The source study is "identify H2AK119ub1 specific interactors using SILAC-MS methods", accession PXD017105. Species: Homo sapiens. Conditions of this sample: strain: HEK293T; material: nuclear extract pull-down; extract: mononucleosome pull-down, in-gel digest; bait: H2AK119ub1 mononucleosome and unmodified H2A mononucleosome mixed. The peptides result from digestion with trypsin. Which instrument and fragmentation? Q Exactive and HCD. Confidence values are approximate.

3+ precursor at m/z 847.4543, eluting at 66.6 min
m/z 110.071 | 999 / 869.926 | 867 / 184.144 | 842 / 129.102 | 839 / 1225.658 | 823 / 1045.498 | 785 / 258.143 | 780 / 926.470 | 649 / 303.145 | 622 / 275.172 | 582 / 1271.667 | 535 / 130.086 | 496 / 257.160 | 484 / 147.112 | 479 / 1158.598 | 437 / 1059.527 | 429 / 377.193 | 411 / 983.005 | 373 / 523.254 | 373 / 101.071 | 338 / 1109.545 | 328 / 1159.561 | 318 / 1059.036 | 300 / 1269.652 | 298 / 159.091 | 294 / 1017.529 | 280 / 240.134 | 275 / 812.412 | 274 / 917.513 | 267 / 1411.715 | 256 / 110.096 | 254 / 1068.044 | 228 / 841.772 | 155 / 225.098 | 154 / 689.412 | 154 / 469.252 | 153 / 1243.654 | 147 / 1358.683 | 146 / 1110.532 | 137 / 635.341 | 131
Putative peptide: (cam)-YRPQTLNDLISHQDILSTIQK
Match probability: 35%
Also possible: YRPQTLND(cam)LISHQDILSTIQK (confidence 30%); anything else (confidence 35%)
Too few site-determining ions to place the modification firmly.
Precursor neutral mass: 2539.341 Da
Identified fragments, assuming the first:
101.071,immonium Q
110.071,immonium H
129.102,y(1)-H2O
130.086,y(1)-NH3
147.112,y(1)
225.098,internal SH
257.160,y(2)-H2O
258.143,y(2)-NH3
275.172,y(2)
377.193,b(2)
523.254,b(8)++
635.341,y(11)++
689.412,y(6)
812.412,b(13)++
841.772,precursor-NH3+++
869.926,b(14)++
917.513,y(8)
926.470,b(15)++
983.005,b(16)++
1017.529,b(17)-H2O++
1045.498,b(8)
1068.044,b(18)-H2O++
1158.598,b(9)
1271.667,b(10)
1358.683,b(11)